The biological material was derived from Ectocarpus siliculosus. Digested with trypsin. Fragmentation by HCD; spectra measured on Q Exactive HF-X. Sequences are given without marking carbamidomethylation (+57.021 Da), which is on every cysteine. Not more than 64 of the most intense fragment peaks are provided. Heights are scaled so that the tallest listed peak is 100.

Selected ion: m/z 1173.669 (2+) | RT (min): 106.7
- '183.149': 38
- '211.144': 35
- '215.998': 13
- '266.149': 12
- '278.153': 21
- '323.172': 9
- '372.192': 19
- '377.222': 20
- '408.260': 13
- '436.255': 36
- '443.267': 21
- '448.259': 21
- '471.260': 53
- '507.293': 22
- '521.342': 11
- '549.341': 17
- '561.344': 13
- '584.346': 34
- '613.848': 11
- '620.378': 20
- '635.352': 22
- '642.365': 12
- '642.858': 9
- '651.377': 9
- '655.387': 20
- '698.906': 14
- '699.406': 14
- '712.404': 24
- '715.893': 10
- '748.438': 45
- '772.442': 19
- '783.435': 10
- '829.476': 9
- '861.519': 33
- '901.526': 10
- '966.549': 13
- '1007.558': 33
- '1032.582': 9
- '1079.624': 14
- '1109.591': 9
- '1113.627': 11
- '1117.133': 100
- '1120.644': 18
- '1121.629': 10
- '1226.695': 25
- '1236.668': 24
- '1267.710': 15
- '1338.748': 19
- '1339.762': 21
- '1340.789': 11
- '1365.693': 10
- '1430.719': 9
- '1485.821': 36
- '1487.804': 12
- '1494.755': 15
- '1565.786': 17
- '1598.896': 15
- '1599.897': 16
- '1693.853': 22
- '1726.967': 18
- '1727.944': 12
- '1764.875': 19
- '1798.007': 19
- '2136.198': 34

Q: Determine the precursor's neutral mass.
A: 2345.323 Da, the result of (m/z minus 1.00728) times 2.

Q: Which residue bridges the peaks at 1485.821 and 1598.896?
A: The difference is 113.075, which corresponds to leucine or isoleucine (L/I), residue mass 113.084.

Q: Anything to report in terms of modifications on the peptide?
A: No, none.

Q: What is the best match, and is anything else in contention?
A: IPPAGLAQIFAFIGFLELAVMK
Estimated confidence: confident, 99%
Competing matches: n/a

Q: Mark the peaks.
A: y(2) (278.153); y(3) (377.222); y(4) (448.259); y(5) (561.344); y(9) (1007.558); y(10) (1120.644); y(11) (1267.710); y(12) (1338.748); y(13) (1485.821); y(14) (1598.896); y(15) (1726.967); y(16) (1798.007); y(20) (2136.198); y(21)²⁺ (1117.133); b(2) (211.144); b(5) (436.255); b(6) (549.341); b(7) (620.378); b(8) (748.438); b(9) (861.519); b(11) (1079.624); b(12) (1226.695); a(2) (183.149); a(5) (408.260); a(6) (521.342); int. PPA (266.149); int. PPAG (323.172); int. PPAGLA (507.293); y(12)+i (1339.762); y(14)+i (1599.897)

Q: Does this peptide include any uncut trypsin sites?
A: None.

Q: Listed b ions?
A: b2, b5, b6, b7, b8, b9, b11 and b12.